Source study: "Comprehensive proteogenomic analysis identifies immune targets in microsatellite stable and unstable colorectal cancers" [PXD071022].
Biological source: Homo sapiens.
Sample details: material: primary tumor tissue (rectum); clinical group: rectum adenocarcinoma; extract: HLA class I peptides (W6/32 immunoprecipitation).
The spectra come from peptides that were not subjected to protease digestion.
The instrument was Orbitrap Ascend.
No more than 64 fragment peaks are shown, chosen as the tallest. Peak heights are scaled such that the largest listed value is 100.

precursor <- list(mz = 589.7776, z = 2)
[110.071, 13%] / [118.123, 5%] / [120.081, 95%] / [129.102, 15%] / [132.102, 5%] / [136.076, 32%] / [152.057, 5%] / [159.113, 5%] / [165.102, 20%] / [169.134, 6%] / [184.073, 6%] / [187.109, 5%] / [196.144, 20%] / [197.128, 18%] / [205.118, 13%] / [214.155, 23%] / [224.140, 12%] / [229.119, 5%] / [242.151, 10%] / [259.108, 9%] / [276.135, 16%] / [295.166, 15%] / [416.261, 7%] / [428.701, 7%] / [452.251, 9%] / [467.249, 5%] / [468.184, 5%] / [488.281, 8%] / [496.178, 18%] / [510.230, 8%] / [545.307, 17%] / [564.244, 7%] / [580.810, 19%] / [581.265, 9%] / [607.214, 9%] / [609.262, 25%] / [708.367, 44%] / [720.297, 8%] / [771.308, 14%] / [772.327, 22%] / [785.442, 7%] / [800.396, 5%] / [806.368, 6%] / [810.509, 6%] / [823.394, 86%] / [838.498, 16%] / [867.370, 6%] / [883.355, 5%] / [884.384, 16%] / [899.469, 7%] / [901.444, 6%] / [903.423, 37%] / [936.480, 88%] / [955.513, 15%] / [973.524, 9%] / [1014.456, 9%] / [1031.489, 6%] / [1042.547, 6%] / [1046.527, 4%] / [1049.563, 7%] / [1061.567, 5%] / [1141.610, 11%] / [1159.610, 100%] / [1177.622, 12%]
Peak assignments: y1 +L (132.10), y2 +Y (295.17), y4 +HL (545.31), y7 +DEN (903.42), y8 +Q (1031.49), b2 +FQ (276.14), b6 (771.31), b7 +L (884.38), y8-NH3 (1014.46), b2-NH3 (259.11), b7-NH3 (867.37), parent-NH3 2+ (581.27), int(DENH) (496.18), imm(H) (110.07), imm(F) (120.08), imm(Y) (136.08)
Peptide matches:
#1 FQDENHLYL (99%)
Elemental formula: C54H75N13O17
Monoisotopic mass: 1177.5404 Da
Matched intensity: 30%
Cleavages seen: 6 of 8
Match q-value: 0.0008
From protein: Serine/threonine-protein kinase MRCK beta (CDC42BPB, Q9Y5S2)
Stretches of unproven order: D3-N5